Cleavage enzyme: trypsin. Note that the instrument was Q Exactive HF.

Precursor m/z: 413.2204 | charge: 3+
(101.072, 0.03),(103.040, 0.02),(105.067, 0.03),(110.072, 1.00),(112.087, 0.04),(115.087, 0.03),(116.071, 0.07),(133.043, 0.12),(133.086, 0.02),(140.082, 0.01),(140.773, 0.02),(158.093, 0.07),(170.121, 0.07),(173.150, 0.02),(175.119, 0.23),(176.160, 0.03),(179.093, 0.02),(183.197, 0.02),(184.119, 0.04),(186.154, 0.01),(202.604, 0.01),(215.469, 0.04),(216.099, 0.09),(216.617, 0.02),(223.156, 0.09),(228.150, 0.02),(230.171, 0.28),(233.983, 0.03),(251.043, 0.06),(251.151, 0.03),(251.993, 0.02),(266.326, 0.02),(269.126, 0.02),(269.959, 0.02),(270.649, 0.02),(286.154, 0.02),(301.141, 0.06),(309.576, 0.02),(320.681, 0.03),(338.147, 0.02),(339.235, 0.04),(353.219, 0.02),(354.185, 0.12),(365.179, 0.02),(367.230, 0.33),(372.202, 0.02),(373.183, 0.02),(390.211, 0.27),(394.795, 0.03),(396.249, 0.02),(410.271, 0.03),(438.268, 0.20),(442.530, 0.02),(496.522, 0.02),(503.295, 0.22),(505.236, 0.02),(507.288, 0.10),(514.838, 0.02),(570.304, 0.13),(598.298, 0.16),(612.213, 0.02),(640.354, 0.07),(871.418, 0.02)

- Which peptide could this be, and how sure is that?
  [TMT6plex]-HAC[Carbamidomethyl]HLSQR - very high

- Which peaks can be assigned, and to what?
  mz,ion
175.119,y1
390.211,y3
503.295,y4
640.354,y5
320.681,y5++
871.418,y7
367.230,b1
184.119,b1++
438.268,b2
598.298,b3
158.093,y1-NH3
286.154,y2-NH3
372.202,y3-H2O
373.183,y3-NH3
339.235,a1
410.271,a2
570.304,a3
216.099,int(SQ)
223.156,int(HL-CO)
251.151,int(HL)
101.072,imm(Q)
110.072,imm(H)
112.087,imm(R-NH3)
133.043,imm(C(cam))
230.171,tag ion